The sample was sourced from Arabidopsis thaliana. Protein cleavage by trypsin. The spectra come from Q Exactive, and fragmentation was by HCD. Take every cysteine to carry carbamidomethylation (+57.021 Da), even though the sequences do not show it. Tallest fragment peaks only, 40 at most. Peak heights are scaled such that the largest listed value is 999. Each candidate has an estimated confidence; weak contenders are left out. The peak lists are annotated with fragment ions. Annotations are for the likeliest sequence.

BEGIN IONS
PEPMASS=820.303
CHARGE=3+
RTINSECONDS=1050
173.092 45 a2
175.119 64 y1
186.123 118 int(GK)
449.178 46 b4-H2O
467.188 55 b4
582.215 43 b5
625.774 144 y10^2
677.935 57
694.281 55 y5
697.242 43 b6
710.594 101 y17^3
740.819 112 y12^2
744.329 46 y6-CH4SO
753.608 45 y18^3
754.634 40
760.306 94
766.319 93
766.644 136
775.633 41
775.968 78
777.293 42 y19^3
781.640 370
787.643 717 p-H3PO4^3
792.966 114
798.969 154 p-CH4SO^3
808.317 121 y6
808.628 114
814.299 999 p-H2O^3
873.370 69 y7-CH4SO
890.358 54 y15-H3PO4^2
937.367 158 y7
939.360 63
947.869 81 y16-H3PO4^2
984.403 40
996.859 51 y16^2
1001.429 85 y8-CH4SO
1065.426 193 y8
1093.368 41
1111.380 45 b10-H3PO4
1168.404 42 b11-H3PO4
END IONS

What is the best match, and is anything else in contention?
EAEHDDS[Phospho]DTEGKQENNEM[Oxidation]ER, 95%